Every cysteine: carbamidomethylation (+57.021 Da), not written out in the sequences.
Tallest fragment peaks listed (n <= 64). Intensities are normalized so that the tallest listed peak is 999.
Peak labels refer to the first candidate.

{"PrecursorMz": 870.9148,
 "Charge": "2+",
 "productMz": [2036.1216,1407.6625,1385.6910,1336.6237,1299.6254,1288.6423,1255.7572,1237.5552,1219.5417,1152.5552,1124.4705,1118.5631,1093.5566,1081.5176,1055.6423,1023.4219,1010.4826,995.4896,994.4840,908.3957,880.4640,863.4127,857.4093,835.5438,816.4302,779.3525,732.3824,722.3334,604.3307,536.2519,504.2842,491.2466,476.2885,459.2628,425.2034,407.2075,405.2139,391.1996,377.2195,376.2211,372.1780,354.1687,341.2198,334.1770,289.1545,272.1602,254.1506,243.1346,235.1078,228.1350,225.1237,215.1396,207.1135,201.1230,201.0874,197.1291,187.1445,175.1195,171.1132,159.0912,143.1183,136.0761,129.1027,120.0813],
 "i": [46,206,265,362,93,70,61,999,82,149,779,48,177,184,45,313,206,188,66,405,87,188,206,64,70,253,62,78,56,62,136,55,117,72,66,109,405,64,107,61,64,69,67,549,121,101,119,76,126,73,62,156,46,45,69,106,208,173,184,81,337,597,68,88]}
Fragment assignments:
immonium Y	136.08
a2	143.12
immonium W	159.09
b2	171.11
y1	175.12
internal LT-CO	187.14
internal LT-H2O	197.13
internal YA-CO	207.11
internal LT	215.14
internal YA	235.11
b3	334.18
a4	377.22
b4	405.21
y3	407.21
a5	476.29
b5	504.28
y4	536.25
y5	722.33
y6	779.35
y7	908.40
y8	1023.42
y9	1124.47
y10-H2O	1219.54
y10	1237.56
y11	1336.62
y12	1407.66
Proposed sequence: GLYAVLTDEGWETMR (99%)
Mods: none
Formula: C77H117N19O25S
Mass error: -2.2 ppm
Intensity explained: 66%
Bond coverage: 12 of 14
Protein match: Transcriptional repressor MprA (SRIMR7_12405, A0ABY3Z397)
Species: Streptomyces rimosus
Stretches of unproven order: G1-L2, T13-M14

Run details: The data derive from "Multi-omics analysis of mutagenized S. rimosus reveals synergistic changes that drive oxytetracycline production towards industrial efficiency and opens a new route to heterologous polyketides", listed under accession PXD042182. This sample is of Streptomyces rimosus subsp. rimosus origin. Sample details: material: cells. Protease for the digest: trypsin. Analysis was carried out on Q Exactive HF. Processing: isotope clusters collapsed and converted to charge 1; other peaks left as measured.